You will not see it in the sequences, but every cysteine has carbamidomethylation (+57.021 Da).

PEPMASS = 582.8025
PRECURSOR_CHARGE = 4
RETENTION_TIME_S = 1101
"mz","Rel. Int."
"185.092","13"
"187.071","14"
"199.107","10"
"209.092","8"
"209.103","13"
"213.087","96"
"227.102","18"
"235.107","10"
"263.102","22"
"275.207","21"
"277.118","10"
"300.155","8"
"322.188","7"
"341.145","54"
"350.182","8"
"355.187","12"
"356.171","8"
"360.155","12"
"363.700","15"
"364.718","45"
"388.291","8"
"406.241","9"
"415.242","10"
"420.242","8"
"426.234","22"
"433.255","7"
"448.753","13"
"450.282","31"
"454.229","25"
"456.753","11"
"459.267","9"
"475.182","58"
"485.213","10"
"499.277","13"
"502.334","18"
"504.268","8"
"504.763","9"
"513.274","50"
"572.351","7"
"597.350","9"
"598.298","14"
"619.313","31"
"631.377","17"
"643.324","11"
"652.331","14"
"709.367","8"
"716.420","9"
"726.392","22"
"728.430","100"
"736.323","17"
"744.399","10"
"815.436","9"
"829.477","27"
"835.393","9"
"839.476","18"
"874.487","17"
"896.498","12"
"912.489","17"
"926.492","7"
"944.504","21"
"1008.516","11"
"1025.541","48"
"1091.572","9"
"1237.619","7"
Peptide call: KIAHFEIGEPDFDTPENIKK (99%)
Modified residues: none
Chemical formula: C106H162N26O33
Calculated mass: 2327.1798 Da
Matched intensity: 86%
Bonds covered: 14 of 19
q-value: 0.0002
Species: Coprothermobacter proteolyticus
Stretches of unproven order: K1-H4, P10-D11
Fragment annotation:
- 728.430: y6
- 213.087: PD internal
- 475.182: PDFD internal
- 341.145: PEN internal
- 513.274: b9²⁺
- 1025.541: b9
- 364.718: y6²⁺
- 450.282: b4
- 619.313: b11²⁺
- 829.477: y7
- 454.229: PENI internal
- 726.392: b6
- 263.102: DF internal
- 944.504: y8
- 275.207: y2
- 839.476: b7
- 227.102: EP internal
- 502.334: y4
- 631.377: y5
- 363.700: b6²⁺
- 652.331: y11²⁺
- 187.071: GE internal
- 448.753: b8²⁺
- 209.103: AH internal
- 185.092: PD-CO internal
- 360.155: PDF internal
- 896.498: b8
- 355.187: b6-NH3²⁺
- 1008.516: b9-NH3
- 643.324: y11-H2O²⁺
- 235.107: DF-CO internal
- 277.118: FE internal
- 199.107: TP internal
- 485.213: AHFE internal
- 415.242: y7²⁺
- 597.350: b5
- 1091.572: y9
- 504.763: b9-NH3²⁺
- 406.241: y7-H2O²⁺
- 504.268: b9-H2O²⁺
- 388.291: y3
- 709.367: b6-NH3
- 356.171: AHF internal
- 300.155: EIG internal
- 209.092: EP-H2O internal
- 420.242: b7²⁺
- 433.255: b4-NH3
- 1237.619: b11
- 322.188: IAH internal
- 926.492: y8-H2O
Likely also present: HIGPDTDVPAGDIGVGAR, charge 3, m/z 582.96; its peaks: y5 459.267, y6 572.351, b7 736.323, y8 744.399, y9 815.436, b8 835.393, y10 912.489

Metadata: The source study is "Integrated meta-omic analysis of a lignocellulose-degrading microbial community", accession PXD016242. Sample details: organism: SEM1b microbial consortium (Ruminiclostridium thermocellum, Coprothermobacter proteolyticus, Methanothermobacter thermautotrophicus and others); material: cells from culture; medium: spruce cellulose medium; time: 13 h. Proteolysis was carried out with trypsin. Peptides were fragmented with HCD and the spectra were recorded on Q Exactive.